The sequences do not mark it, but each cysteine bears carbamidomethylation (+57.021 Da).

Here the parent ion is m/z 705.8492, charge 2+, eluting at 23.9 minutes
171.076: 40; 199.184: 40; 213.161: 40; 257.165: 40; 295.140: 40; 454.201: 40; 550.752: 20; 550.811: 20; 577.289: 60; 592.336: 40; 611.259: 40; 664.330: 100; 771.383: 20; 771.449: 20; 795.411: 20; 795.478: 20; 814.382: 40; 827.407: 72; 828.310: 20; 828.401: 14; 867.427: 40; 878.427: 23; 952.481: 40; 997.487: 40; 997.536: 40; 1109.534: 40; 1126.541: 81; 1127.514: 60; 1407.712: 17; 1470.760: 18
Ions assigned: 577.289 y5, 664.330 y6, 827.407 y7, 997.487 y9, 1126.541 y10, 1109.534 y10-NH3, 454.201 b5-NH3, 257.165 a3
Top hit: NGIEGLYSPEGFK - good, 90%
Modifications: none
Chemical formula: C64H95N15O21
Intensity explained: 41%
Observed mass: 1409.684 Da

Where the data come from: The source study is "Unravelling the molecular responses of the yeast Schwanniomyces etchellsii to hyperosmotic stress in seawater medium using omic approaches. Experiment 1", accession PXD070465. Sample conditions: organism: Schwanniomyces etchellsii; strain: CECT 11406; material: yeast cells. The proteins had been digested by trypsin. Instrument = TripleTOF 6600+.